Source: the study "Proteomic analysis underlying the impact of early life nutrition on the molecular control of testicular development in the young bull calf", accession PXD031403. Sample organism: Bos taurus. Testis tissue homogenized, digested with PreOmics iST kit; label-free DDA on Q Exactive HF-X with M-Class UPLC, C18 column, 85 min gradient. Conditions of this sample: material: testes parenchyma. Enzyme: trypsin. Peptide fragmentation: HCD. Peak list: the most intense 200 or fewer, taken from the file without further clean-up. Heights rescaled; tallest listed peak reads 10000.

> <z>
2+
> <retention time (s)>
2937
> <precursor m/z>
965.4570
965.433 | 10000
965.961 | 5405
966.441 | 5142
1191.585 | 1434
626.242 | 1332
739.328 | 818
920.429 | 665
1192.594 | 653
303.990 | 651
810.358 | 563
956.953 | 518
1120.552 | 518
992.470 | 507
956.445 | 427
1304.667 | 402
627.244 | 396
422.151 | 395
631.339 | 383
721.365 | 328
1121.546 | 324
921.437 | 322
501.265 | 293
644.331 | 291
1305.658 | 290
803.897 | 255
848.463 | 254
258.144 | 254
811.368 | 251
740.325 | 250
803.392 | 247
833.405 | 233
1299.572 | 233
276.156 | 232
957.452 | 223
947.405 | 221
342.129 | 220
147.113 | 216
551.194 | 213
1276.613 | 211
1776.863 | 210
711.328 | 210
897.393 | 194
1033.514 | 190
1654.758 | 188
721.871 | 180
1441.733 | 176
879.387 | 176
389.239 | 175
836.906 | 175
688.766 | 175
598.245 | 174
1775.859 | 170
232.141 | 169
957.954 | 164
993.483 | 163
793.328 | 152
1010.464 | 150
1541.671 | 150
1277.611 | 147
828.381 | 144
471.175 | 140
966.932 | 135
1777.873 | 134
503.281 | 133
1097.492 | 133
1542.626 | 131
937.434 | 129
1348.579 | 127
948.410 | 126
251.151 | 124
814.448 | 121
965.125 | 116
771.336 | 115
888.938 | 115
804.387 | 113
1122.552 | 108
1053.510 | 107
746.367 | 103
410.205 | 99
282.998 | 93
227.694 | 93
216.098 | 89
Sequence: (+42.01)-SETEHIASISSDQNIEK (firm)
PTMs: acetylation on the N-terminus
Formula: C79H128N22O34
Error: +1.6 ppm
Explained intensity: 36%
Bond coverage: 13 of 16
Source protein: Coiled-coil domain containing 186 (CCDC186, F1MFA7)
Organism: Bos taurus
Assignments: 147.113 is y1, 276.156 is y2, 389.239 is y3, 503.281 is y4, 631.339 is y5, 746.367 is y6, 833.405 is y7, 920.429 is y8, 1033.514 is y9, 1120.552 is y10, 1191.585 is y11, 1304.667 is y12, 1441.733 is y13, 721.365 is y13++, 626.242 is b5, 739.328 is b6, 810.358 is b7, 897.393 is b8, 1010.464 is b9, 1299.572 is b12, 1541.671 is b14, 771.336 is b14++, 1654.758 is b15, 258.144 is y2-H2O, 644.331 is y12-NH3++, 342.129 is b3-H2O, 471.175 is b4-H2O, 879.387 is b8-H2O, 992.470 is b9-H2O, 598.245 is a5, 711.328 is a6, 956.445 is p-H2O++, 251.151 is internal HI, 627.244 is b5 isotope, 721.871 is y13++ isotope, 740.325 is b6 isotope, 811.368 is b7 isotope, 921.437 is y8 isotope, 956.953 is p-H2O++ isotope, 957.452 is p-H2O++ 2nd isotope, 957.954 is p-H2O++ 3rd isotope, 1121.546 is y10 isotope, 1122.552 is y10 2nd isotope, 1192.594 is y11 isotope